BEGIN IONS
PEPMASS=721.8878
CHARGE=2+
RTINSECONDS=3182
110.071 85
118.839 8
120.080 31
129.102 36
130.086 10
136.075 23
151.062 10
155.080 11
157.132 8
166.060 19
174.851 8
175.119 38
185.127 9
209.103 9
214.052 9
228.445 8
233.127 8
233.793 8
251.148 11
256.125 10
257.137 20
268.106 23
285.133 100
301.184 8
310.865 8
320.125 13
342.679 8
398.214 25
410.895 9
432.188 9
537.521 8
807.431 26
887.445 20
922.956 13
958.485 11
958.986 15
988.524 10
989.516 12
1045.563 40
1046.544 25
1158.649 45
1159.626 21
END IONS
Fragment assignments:
175.119  y(1) +R
988.524  y(9)
1045.563  y(10) +G
1158.649  y(11) +L
285.133  b(2) +FH
398.214  b(3) +L
342.679  b(6)^2 +GQT
257.137  a(2)
157.132  int IA-CO
185.127  int IA
251.148  int HL
110.071  immonium H
120.080  immonium F
Call: FHLGQTVATIAER (strong)
Formula: C64H103N19O19
Theoretical neutral mass: 1441.7678 Da
Bond coverage: 5 of 12
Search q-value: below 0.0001
From protein: Ferredoxin--NAD(+) reductase (NITMOv2_1384, A0A0K2GA10)
Position in protein: 329-341
Precursor neutral mass: 1441.761 Da

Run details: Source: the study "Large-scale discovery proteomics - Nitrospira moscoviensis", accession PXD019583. In terms of species, the sample is from Nitrospira moscoviensis. Sample details: run type: fraction series; strain: M-1; genome: NZ_CP011801.1; material: cells; medium: NOB mineral salts medium with nitrite; setting: membrane bioreactor, steady state; extract: soluble protein fraction, high pH reversed-phase fractionated; fraction: high pH fraction 6. Protein cleavage by trypsin. Tandem mass spectra were obtained on Q Exactive.